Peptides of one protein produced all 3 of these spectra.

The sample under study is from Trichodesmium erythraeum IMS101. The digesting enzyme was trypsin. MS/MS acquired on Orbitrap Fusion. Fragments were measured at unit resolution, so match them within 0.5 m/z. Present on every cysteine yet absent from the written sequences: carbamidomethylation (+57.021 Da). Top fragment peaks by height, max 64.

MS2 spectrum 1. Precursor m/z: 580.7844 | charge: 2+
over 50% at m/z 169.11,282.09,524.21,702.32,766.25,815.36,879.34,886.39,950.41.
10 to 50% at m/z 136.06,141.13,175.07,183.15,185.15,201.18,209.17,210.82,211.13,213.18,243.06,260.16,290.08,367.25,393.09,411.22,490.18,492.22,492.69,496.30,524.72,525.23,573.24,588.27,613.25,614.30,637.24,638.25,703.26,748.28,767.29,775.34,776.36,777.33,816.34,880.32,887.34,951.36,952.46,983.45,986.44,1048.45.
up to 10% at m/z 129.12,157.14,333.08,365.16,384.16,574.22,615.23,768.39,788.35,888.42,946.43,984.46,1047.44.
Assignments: {"175.07": "y1+", "290.08": "y2+", "490.18": "y4+", "637.24": "y5+", "766.25": "y6+", "879.34": "y7+", "950.41": "y8+", "1047.44": "y9+", "524.72": "y9++", "211.13": "b2+", "282.09": "b3+", "986.44": "b9+", "157.14": "y1-H2O+", "748.28": "y6-H2O+", "183.15": "a2+", "367.25": "a4+", "496.30": "a5+", "638.25": "y5+ iso1", "767.29": "y6+ iso1", "880.32": "y7+ iso1", "951.36": "y8+ iso1"}
Proposed peptides:
1. LPAIEM(ox)AEDR, probability 0.99

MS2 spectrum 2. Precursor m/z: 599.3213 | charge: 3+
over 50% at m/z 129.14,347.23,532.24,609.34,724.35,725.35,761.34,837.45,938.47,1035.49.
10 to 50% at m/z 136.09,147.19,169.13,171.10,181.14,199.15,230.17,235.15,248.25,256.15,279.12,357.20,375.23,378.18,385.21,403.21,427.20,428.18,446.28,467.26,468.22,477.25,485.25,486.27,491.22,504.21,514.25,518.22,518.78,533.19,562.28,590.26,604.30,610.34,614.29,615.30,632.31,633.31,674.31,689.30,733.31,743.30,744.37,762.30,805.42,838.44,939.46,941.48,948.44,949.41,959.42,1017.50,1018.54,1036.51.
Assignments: {"147.19": "y1+", "248.25": "y2+", "347.23": "y3+", "446.28": "y4+", "609.34": "y5+", "724.35": "y6+", "837.45": "y7+", "938.47": "y8+", "1035.49": "y9+", "518.22": "y9++", "230.17": "b2+", "485.25": "b5+", "632.31": "b6+", "761.34": "b7+", "959.42": "b9+", "129.14": "y1-H2O+", "467.26": "b5-H2O+", "614.29": "b6-H2O+", "615.30": "b6-NH3+", "743.30": "b7-H2O+", "941.48": "b9-H2O+", "604.30": "a6+", "136.09": "Imm-Y", "610.34": "y5+ iso1", "633.31": "b6+ iso1", "762.30": "b7+ iso1", "838.44": "y7+ iso1", "939.46": "y8+ iso1", "1036.51": "y9+ iso1"}
Proposed peptides:
1. KTPASFEPTIDYVVTK, probability 0.99

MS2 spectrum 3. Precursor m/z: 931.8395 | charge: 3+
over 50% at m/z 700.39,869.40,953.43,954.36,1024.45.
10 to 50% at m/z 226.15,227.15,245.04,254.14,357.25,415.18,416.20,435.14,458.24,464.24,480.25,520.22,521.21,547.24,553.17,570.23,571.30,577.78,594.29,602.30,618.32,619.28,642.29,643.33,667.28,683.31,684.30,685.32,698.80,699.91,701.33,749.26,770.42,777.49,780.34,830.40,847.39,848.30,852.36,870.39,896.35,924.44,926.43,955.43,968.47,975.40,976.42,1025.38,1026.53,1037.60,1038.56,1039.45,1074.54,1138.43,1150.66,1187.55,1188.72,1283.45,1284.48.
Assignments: {"357.25": "y3+", "458.24": "y4+", "643.33": "y6+", "700.39": "y7+", "847.39": "y8+", "975.40": "y9+", "1074.54": "y10+", "1187.55": "y11+", "594.29": "y11++", "777.49": "y15++", "245.04": "b2+", "571.30": "b5+", "684.30": "b6+", "926.43": "b8+", "683.31": "y7-NH3+", "830.40": "y8-NH3+", "553.17": "b5-H2O+", "667.28": "b6-NH3+", "780.34": "b7-NH3+", "1038.56": "b19-H2O++", "701.33": "y7+ iso1", "848.30": "y8+ iso1"}
Proposed peptides:
1. EDVLNIIEAENPVGIIVQFGGQTPLK, probability 0.99

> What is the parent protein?
Carbamoyl phosphate synthase large chain (carB, Q110M4).

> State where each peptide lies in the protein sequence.
LPAIEMAEDR (120-129), KTPASFEPTIDYVVTK (343-358), EDVLNIIEAENPVGIIVQFGGQTPLK (622-647).

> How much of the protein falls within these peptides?
The peptides include 52 of the 1076 residues of the protein (5%).